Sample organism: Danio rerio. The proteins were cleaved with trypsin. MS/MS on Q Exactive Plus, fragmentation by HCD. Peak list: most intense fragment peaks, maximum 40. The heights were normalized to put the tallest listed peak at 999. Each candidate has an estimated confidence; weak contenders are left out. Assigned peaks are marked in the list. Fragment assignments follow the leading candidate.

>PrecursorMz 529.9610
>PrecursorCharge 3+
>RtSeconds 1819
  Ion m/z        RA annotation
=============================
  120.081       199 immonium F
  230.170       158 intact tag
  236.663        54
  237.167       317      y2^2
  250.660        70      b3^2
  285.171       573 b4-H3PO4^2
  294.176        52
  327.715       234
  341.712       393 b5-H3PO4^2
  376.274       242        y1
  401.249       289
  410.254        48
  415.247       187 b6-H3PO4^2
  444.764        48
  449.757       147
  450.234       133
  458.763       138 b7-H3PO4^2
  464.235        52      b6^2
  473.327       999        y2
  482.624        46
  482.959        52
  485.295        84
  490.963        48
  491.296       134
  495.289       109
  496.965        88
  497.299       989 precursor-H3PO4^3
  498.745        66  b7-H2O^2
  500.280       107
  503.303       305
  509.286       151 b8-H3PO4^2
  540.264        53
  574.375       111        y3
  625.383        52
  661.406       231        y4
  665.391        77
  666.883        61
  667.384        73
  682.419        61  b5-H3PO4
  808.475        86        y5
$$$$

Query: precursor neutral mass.
1586.861 Da; that is (m/z − 1.00728) times 3.

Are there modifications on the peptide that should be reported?
Yes. Modification entry: a TMT 6/10/11-plex tag on the N-terminus, phosphorylation on S4 and a TMT 6/10/11-plex tag on K10.

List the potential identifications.
(+229.16)-RGGS(+79.97)LFSTPK(+229.16) (secure)

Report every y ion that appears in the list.
y1, y2, y3, y4 and y5.

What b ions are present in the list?
b3 and b6.